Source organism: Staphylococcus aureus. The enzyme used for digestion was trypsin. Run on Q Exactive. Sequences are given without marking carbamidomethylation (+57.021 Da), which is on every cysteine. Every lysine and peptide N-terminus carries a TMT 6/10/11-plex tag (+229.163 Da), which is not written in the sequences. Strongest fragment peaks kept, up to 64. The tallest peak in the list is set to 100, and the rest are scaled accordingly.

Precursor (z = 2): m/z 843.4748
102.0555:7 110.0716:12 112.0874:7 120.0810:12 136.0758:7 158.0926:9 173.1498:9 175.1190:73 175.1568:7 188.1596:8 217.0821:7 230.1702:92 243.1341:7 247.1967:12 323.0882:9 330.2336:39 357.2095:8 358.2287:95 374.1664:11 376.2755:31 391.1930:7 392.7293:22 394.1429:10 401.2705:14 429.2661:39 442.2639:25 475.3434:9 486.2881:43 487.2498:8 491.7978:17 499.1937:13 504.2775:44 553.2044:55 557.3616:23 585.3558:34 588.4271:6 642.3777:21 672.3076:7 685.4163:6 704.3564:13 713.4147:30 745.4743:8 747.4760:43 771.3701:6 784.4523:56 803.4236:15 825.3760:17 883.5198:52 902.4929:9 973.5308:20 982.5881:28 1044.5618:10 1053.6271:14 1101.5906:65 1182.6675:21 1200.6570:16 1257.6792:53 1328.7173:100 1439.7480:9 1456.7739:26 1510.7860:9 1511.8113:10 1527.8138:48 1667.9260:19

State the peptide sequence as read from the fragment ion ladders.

The precursor sits at m/z 843.4748 with charge 2+, so the neutral mass is 1684.935 Da.

y ions read from the C-terminal end; the starting point is water plus a proton (19.018):
y1 175.1190: +156.1012 = R
y3 391.1930: +216.0740 = a gap that could be D + T, or E + S
y4 504.2775: +113.0845 = L/I
y6 704.3564: +200.0789 = a gap that could be A + E
y7 803.4236: +99.0672 = V
y8 902.4929: +99.0693 = V
y9 973.5308: +71.0379 = A
y10 1044.5618: +71.0310 = A
y11 1101.5906: +57.0288 = G
y12 1200.6570: +99.0664 = V
y13 1257.6792: +57.0222 = G
y14 1328.7173: +71.0381 = A
End of the y ladder to MH+: 357.23 = Q with the terminal +229.16

b ladder, read from the N-terminal end, beginning with a proton (1.007):
b1 358.2287: +357.2214 = Q with the terminal +229.16
b2 429.2661: +71.0374 = A
b3 486.2881: +57.0220 = G
b4 585.3558: +99.0677 = V
b5 642.3777: +57.0219 = G
b6 713.4147: +71.0370 = A
b7 784.4523: +71.0376 = A
b8 883.5198: +99.0675 = V
b9 982.5881: +99.0683 = V
b10 1053.6271: +71.0390 = A
b11 1182.6675: +129.0404 = E

Combined: QAGVGAAVVAEL{216.0740}R. These steps give only the mass of each gap. Mass does not tell L from I, so L stands for either.

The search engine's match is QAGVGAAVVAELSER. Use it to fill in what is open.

216.0740 = SE (calculated 216.075)
Total: 1684.931 Da calculated, 1684.935 Da from the precursor.

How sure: 99%
Peaks accounted for: 102.0555 immonium E, 112.0874 immonium R-17, 158.0926 y_1-17, 175.1190 y_1, 217.0821 int(SE), 230.1702 whole tag, 243.1341 int(EL), 330.2336 a_1, 358.2287 b_1, 374.1664 y_3-17, 391.1930 y_3, 401.2705 a_2, 429.2661 b_2, 486.2881 b_3, 487.2498 y_4-17, 504.2775 y_4, 557.3616 a_4, 585.3558 b_4, 642.3777 b_5, 685.4163 a_6, 704.3564 y_6, 713.4147 b_6, 784.4523 b_7, 803.4236 y_7, 883.5198 b_8, 902.4929 y_8, 973.5308 y_9, 982.5881 b_9, 1044.5618 y_10, 1053.6271 b_10, 1101.5906 y_11, 1182.6675 b_11, 1200.6570 y_12, 1257.6792 y_13, 1328.7173 y_14